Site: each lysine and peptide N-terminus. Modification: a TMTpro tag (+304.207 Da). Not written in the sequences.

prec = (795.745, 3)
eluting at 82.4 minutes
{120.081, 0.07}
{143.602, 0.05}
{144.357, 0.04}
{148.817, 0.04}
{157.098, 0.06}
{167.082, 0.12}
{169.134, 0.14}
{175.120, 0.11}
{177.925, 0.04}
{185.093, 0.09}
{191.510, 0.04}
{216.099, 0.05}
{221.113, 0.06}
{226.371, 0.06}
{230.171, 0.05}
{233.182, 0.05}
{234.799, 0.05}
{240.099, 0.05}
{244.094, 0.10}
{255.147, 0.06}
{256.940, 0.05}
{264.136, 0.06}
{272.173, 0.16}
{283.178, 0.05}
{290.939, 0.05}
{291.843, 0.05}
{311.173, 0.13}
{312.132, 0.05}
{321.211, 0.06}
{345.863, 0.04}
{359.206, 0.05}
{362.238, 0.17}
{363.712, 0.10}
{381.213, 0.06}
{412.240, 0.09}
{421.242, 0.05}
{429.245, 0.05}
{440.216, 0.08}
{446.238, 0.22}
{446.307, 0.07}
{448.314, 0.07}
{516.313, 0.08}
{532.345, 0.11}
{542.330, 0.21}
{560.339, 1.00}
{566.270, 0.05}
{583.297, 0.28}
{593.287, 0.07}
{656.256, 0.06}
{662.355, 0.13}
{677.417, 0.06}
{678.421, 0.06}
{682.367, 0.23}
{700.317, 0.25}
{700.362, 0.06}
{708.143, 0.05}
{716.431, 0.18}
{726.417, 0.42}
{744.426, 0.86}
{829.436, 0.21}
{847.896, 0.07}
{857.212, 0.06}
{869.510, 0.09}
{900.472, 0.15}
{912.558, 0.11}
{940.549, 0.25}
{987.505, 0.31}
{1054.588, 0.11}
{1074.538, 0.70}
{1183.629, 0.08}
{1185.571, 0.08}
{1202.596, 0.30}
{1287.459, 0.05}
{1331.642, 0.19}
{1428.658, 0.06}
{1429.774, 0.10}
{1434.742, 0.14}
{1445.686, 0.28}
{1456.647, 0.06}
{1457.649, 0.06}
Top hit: GPTPSPVNEQSSAFVHSSPR (99%)
Modified residues: only the fixed ones
Elemental formula: C97[13C]7H162N28[15N]2O34
Calculated mass: 2384.2045 Da
Bonds covered: 16 of 19
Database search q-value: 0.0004
Protein: Junctional cadherin 5-associated protein (Jcad, Q5DTX6)
Organism: Mus musculus
Neutral mass: 2384.213 Da
Ions assigned:
175.120 → y_1
272.173 → y_2
359.206 → y_3
446.238 → y_4
583.297 → y_5
682.367 → y_6
829.436 → y_7
900.472 → y_8
987.505 → y_9
1074.538 → y_10
1202.596 → y_11
1331.642 → y_12
1445.686 → y_13
362.238 → b_1
560.339 → b_3
744.426 → b_5
940.549 → b_7
1054.588 → b_8
1183.629 → b_9
255.147 → y_2-NH3
566.270 → y_5-NH3
1185.571 → y_11-NH3
593.287 → y_11-NH3^2
1428.658 → y_13-NH3
542.330 → b_3-H2O
726.417 → b_5-H2O
532.345 → a_3
716.431 → a_5
912.558 → a_7
157.098 → PS-CO internal
167.082 → PS-H2O internal
185.093 → PS internal
216.099 → QS internal
244.094 → NE internal
311.173 → PVN internal
312.132 → HSS internal
381.213 → PSPV internal
440.216 → PVNE internal
120.081 → imm(F)

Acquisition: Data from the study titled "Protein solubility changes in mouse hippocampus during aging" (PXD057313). Biological source: Mus musculus. Experimental condition: run type: fraction series; material: hippocampus; fraction: 34. The proteins underwent trypsin digestion. Instrument = Orbitrap Exploris 480; fragmentation = HCD.